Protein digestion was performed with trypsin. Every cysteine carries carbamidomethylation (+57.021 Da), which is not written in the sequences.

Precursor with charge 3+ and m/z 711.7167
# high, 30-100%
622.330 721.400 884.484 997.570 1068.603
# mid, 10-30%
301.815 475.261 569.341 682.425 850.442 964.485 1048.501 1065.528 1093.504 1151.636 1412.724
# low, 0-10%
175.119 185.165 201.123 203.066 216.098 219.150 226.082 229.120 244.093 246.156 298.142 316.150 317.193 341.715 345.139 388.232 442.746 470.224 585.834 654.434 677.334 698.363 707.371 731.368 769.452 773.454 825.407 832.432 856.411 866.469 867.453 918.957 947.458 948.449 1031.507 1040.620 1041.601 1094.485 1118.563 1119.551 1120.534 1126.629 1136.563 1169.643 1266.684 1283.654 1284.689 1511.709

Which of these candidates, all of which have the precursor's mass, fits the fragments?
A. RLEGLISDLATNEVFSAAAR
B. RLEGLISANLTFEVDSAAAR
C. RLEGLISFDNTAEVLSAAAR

Option A: RLEGLISDLATNEVFSAAAR.

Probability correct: 0.99
Interpreted peaks: y1 = 175.119, y2 = 246.156, y3 = 317.193, y4 = 388.232, y5 = 475.261, y6 = 622.330, y7 = 721.400, y8 = 850.442, y9 = 964.485, y10 = 1065.528, y11 = 1136.563, b5 = 569.341, b6 = 682.425, b6++ = 341.715, b7 = 769.452, b8 = 884.484, b8++ = 442.746, b9 = 997.570, b10 = 1068.603, b11 = 1169.643, b13 = 1412.724, y8-H2O = 832.432, y9-NH3 = 947.458, y10-NH3 = 1048.501, y11-H2O = 1118.563, y11-NH3 = 1119.551, b8-H2O = 866.469, b8-NH3 = 867.453, b11-H2O = 1151.636, b13-NH3++ = 698.363, a6 = 654.434, internal-IS = 201.123, internal-SD = 203.066, internal-TN = 216.098, internal-NE-H2O = 226.082, internal-DL = 229.120, internal-NE = 244.093, internal-ISD-H2O = 298.142, internal-ISD = 316.150, internal-TNE = 345.139